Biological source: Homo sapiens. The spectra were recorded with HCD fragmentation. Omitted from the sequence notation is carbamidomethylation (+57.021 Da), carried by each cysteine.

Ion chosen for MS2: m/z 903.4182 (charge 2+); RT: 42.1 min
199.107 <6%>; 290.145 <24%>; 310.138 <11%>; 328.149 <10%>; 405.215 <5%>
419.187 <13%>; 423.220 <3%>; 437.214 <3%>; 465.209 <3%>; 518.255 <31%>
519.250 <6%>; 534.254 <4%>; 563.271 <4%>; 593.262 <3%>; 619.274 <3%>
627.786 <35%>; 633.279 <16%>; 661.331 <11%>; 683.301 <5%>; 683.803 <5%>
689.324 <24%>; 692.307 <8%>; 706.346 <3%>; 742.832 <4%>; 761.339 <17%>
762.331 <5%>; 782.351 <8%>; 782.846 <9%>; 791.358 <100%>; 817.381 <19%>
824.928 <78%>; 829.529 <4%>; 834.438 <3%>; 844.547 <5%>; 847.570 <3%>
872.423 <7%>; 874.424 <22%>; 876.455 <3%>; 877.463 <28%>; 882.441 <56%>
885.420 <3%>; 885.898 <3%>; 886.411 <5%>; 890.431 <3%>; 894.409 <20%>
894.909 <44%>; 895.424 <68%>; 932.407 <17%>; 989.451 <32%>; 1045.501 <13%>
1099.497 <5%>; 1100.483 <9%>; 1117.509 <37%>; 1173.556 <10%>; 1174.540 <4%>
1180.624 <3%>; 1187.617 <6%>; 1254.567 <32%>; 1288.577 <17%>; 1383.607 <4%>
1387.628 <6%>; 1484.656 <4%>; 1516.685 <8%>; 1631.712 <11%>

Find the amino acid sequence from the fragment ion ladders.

Precursor (2+) at m/z 903.4182: neutral mass 1804.822 Da.

Here is the y series, read from the C-terminus and starting from water plus a proton (19.018):
y2 290.145: +271.127 = a mass that would fit D + R
y3 419.187: +129.042 = E
y4 518.255: +99.068 = V
y5 633.279: +115.024 = D
y6 761.339: +128.060 = Q
y7 874.424: +113.085 = L/I
y8 989.451: +115.027 = D
y9 1117.509: +128.058 = Q
y10 1254.567: +137.058 = H
y11 1383.607: +129.040 = E
y12 1484.656: +101.049 = T
MH+ exceeds the last y ion by 321.17, corresponding to residues left unassigned

b ions in order from the N-terminus, measured from a proton (1.007):
b ion 423.220: +422.213 = residues left unassigned
b ion 689.324: +266.104 = a mass that would fit E + H
b ion 817.381: +128.057 = Q
b ion 932.407: +115.026 = D
b ion 1045.501: +113.094 = L/I
b ion 1173.556: +128.055 = Q
b ion 1288.577: +115.021 = D
b ion 1516.685: +228.108 = a mass that would fit D + L/I, or E + V, or M + P
b ion 1631.712: +115.027 = D
From the end of the b ladder to the whole peptide (MH+, less water): 156.11 = R

What the steps support is {321.17}TEHQDLQDVEDR; they leave the rest open. Leu and Ile weigh the same, so both are written L.

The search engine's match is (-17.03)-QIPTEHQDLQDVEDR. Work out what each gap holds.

Gap 321.17 -> (-17.03)-QIP (321.169)
Calculated mass 1804.823 Da; observed 1804.822 Da.

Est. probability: 0.99
Annotation: 290.145 = y2; 419.187 = y3; 518.255 = y4; 633.279 = y5; 761.339 = y6; 874.424 = y7; 989.451 = y8; 1117.509 = y9; 1254.567 = y10; 627.786 = y10++; 1383.607 = y11; 692.307 = y11++; 1484.656 = y12; 742.832 = y12++; 791.358 = y13++; 423.220 = b4; 689.324 = b6; 817.381 = b7; 932.407 = b8; 1045.501 = b9; 1173.556 = b10; 1288.577 = b11; 1516.685 = b13; 1631.712 = b14; 1099.497 = y9-H2O; 1100.483 = y9-NH3; 619.274 = y10-NH3++; 683.301 = y11-H2O++; 782.351 = y13-H2O++; 782.846 = y13-NH3++; 405.215 = b4-H2O; 534.254 = b5-H2O; 661.331 = a6; 894.409 = parent-H2O++; 894.909 = parent-NH3++; 199.107 = int PT; 310.138 = int PTE-H2O; 328.149 = int PTE; 465.209 = int PTEH; 593.262 = int PTEHQ; 683.803 = y11-H2O++ M+1